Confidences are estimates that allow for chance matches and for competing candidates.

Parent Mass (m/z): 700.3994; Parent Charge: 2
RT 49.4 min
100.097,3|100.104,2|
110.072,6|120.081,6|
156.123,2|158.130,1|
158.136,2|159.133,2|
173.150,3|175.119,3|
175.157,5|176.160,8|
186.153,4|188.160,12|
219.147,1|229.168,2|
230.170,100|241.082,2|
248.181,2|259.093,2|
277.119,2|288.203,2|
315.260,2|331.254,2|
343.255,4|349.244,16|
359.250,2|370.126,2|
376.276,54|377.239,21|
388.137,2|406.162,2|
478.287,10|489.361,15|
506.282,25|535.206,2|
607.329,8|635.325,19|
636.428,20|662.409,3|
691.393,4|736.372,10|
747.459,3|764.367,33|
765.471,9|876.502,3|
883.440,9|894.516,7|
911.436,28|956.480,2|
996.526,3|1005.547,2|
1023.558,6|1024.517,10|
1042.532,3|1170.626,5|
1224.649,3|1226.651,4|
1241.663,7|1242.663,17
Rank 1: (tmt)-FEEEFIK(tmt)
Match confidence: 99%
Formula: C61[13C]8H104N10[15N]2O18
Monoisotopic mass: 1398.7801 Da
Mass error: +3.0 ppm
Share of listed intensity explained: 80%
Bonds covered: 6 of 6
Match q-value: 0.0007
Source protein: Sorting nexin-9 (Snx9, Q91VH2)
Position in protein: 319-325
Protein's organism: Mus musculus
Neutral mass: 1398.784 Da
Order not fixed by the main ion series: none
Annotation: 376.276 (y1 +K(tmt)); 489.361 (y2 +I); 636.428 (y3 +F); 765.471 (y4 +E); 894.516 (y5 +E); 1023.558 (y6 +E); 377.239 (b1 +(tmt)-F); 506.282 (b2 +E); 635.325 (b3 +E); 764.367 (b4 +E); 911.436 (b5 +F); 1024.517 (b6 +I); 359.250 (y1-NH3); 747.459 (y4-H2O); 876.502 (y5-H2O); 1005.547 (y6-H2O); 349.244 (a1); 478.287 (a2); 607.329 (a3); 736.372 (a4); 883.440 (a5); 996.526 (a6); 691.393 (parent-H2O++); 241.082 (internal EE-H2O); 259.093 (internal EE); 277.119 (internal EF); 370.126 (internal EEE-H2O); 388.137 (internal EEE); 406.162 (internal EEF); 535.206 (internal EEEF); 120.081 (F immonium); 230.170 (intact tag)

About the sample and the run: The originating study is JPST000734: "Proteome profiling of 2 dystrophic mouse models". The biological source of the sample is Mus musculus. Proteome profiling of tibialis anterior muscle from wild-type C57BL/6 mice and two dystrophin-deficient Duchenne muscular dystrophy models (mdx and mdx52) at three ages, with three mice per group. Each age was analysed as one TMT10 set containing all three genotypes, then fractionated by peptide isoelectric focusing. Recorded for this sample: strain: C57BL/6 background; material: tibialis anterior muscle; health: mixed: healthy and Duchenne muscular dystrophy models; time: 16 weeks of age; multiplexed genotypes: wild type, mdx, mdx52 (3 mice each); fraction: IEF fraction 35. The enzyme used for digestion was trypsin. Run on Q Exactive, fragmented with HCD.